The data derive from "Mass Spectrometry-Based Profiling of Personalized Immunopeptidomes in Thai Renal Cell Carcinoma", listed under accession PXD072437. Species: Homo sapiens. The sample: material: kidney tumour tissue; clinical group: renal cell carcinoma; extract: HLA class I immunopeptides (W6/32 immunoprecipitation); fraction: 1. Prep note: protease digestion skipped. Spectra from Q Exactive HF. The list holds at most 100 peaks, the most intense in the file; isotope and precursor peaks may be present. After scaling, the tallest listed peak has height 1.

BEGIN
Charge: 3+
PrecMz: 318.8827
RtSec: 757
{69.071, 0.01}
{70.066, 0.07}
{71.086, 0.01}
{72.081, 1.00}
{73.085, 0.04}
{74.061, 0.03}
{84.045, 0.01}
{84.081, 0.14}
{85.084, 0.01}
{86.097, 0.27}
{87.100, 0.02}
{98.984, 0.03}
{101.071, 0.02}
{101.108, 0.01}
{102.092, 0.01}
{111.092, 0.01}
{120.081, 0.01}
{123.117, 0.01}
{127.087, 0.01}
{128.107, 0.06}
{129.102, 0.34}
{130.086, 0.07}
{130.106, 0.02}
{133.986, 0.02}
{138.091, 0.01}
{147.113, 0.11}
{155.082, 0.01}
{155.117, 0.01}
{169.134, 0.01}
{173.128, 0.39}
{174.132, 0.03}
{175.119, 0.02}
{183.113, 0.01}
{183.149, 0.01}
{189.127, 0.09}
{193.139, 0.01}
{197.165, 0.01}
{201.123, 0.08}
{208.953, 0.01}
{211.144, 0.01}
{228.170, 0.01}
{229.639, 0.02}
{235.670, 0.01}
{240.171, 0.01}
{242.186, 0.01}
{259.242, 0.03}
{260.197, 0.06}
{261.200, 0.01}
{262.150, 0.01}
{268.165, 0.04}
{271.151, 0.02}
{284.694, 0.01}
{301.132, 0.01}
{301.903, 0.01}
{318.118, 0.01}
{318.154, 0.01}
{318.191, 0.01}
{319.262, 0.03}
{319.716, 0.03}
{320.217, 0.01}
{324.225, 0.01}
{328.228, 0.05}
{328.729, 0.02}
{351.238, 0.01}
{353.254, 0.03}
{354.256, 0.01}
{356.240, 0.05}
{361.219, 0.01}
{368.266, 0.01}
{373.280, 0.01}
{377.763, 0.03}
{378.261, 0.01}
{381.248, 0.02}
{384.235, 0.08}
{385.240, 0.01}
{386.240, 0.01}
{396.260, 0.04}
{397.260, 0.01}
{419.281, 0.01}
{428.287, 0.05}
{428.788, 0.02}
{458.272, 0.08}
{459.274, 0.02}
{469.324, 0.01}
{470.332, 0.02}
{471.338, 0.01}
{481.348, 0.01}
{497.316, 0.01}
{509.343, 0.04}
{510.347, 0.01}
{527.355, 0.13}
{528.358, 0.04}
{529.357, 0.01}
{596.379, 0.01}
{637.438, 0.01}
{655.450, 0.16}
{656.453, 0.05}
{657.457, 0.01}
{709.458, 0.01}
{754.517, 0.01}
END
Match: VTVKGPILK 0.99
PTMs: none; Formula: C45H83N11O11; Error: -1.1 ppm; Bond coverage: 7 of 8; Protein match: Obscurin-like protein 1 (OBSL1, O75147); Residues: 424-432; Organism: Homo sapiens
Identified fragments: imm(V) (72.081); a_2 (173.128); y_1-H2O (129.102); imm(L/I) (86.097); y_6 (655.450); imm(K-NH3) (84.081); y_5 (527.355); y_1 (147.113); b_2 (201.123); y_1-NH3 (130.086); imm(P) (70.066); y_2 (260.197); y_6 iso1 (656.453); b_4 (428.287); y_6++ (328.228); imm(V) iso1 (73.085); y_5 iso1 (528.358); internal KGPI (396.260); internal GPI (268.165); y_1++ (74.061); y_7++ (377.763); a_2 iso1 (174.132); internal GPIL (381.248); y_6++ iso1 (328.729); y_4 (470.332); y_1-H2O iso1 (130.106); imm(L/I) iso1 (87.100); y_2-H2O (242.186); internal PI-CO (183.149); internal VK (228.170); b_2-H2O (183.113); internal GP (155.082); y_7++ iso1 (378.261); internal PI (211.144); y_6 iso2 (657.457); internal TVKG (386.240); imm(K-NH3) iso1 (85.084); internal KGPI iso1 (397.260); y_3 (373.280); internal GP-CO (127.087); y_4++ (235.670); y_7 (754.517); imm(K) (101.108); y_5 iso2 (529.357); y_2 iso1 (261.200); y_8-H2O++ (419.281); y_4 iso1 (471.338)